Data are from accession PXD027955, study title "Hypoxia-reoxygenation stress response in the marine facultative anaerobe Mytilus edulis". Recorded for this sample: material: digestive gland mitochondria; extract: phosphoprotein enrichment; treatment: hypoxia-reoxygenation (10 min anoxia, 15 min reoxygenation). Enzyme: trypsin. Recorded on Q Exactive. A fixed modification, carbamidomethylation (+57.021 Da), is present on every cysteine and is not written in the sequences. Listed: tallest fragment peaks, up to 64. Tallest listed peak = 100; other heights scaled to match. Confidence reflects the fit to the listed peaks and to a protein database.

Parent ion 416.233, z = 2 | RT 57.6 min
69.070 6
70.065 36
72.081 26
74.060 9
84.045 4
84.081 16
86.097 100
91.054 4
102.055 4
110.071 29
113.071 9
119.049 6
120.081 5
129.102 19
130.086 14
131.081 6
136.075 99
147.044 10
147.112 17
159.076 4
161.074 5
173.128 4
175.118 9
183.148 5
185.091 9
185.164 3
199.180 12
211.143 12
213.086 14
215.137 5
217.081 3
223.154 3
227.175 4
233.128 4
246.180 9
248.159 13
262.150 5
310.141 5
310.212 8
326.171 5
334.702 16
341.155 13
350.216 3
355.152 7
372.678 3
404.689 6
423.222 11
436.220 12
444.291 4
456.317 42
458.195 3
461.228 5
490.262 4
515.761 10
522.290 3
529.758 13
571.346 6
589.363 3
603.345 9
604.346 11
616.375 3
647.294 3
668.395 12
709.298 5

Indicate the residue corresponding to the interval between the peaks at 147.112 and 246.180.
A gap of 99.068 fits valine (V), residue mass 99.068.

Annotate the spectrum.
{"immonium P": 70.065, "immonium V": 72.081, "immonium K-NH3": 84.081, "immonium L/I": 86.097, "y(1)-H2O": 129.102, "y(1)-NH3": 130.086, "immonium Y": 136.075, "y(1)": 147.112, "int(PL-CO)": 183.148, "int(PD-CO)": 185.091, "int(PL)": 211.143, "int(PD)": 213.086, "a(2)": 233.128, "y(2)": 246.180, "int(PDP)": 310.141, "int(PLV)": 310.212, "int(DPL)": 326.171, "y(6)++": 334.702, "int(PDPL)": 423.222, "y(4)": 456.317, "int(PDPLV)": 522.290, "y(5)": 571.346, "y(6)": 668.395}

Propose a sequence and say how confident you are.
- YPDPLVK (99%)

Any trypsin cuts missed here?
No missed sites.